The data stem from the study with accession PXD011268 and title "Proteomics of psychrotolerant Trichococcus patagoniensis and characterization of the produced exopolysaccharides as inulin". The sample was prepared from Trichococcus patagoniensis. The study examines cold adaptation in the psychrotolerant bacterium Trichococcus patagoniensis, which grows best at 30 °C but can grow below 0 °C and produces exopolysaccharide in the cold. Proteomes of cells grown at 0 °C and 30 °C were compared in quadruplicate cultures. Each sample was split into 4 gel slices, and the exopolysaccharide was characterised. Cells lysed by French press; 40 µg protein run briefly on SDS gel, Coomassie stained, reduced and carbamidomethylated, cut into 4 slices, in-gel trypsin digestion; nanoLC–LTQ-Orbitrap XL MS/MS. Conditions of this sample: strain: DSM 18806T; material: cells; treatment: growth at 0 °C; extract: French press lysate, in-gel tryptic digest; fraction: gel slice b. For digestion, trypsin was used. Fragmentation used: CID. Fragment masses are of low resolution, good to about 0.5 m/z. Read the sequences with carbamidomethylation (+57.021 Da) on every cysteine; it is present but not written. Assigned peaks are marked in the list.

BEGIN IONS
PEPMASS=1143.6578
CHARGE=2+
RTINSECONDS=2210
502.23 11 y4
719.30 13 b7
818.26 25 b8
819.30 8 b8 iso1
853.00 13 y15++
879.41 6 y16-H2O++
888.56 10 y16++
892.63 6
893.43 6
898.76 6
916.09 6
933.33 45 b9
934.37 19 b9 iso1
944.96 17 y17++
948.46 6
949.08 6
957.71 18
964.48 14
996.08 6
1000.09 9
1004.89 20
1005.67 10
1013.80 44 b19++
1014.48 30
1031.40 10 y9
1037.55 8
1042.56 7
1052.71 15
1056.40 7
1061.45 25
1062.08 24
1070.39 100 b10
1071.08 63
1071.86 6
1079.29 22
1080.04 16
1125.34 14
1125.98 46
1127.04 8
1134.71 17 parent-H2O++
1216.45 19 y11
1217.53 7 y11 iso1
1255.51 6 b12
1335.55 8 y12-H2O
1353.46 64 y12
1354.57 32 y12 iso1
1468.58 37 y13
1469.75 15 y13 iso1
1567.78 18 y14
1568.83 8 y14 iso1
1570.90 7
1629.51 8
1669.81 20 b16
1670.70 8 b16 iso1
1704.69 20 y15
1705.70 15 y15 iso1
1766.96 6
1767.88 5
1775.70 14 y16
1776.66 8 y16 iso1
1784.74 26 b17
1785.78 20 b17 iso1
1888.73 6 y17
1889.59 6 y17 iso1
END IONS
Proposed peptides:
1. NVAIIAHVDHGKTTLVDELLK	almost certain, 99%
Mods: none
Elemental formula: C102H172N28O31
Calculated monoisotopic mass: 2285.2743 Da
Share of listed intensity explained: 62%
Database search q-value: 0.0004
Protein match: Large ribosomal subunit assembly factor BipA (bipA, A0A2T5IRC9)
Protein positions: 9-29
Precursor neutral mass: 2285.301 Da
Order not shown by the fragments: N1-I4, G11-K12, T13-V16, E18-L19, L20-K21